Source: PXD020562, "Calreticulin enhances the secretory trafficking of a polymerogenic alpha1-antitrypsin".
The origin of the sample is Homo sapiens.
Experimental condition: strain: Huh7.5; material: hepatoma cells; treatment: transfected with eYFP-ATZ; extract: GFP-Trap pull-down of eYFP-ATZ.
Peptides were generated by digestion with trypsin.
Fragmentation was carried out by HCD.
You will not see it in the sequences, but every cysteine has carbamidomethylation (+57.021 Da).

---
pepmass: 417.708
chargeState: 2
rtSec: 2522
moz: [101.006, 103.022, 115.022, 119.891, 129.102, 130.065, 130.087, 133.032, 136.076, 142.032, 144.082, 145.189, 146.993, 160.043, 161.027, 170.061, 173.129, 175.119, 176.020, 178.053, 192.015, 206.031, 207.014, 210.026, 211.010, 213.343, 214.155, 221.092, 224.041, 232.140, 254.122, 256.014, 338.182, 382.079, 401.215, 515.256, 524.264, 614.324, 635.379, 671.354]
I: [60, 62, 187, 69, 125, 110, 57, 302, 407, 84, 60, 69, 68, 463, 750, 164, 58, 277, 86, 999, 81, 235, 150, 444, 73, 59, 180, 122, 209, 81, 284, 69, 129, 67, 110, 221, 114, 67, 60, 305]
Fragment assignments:
* 136.076 = immonium Y
* 671.354 = y(6)+
* 175.119 = y(1)+
* 515.256 = y(4)+
* 221.092 = b(2)+
* 401.215 = y(3)+
* 614.324 = y(5)+
Assignment: YGVNPER (confident)
Elemental formula: C36H55N11O12
Theoretical neutral mass: 833.4032 Da
Protein: Arylacetamide deacetylase (AADAC, P22760)
Location: 176-182
Measured neutral mass: 833.401 Da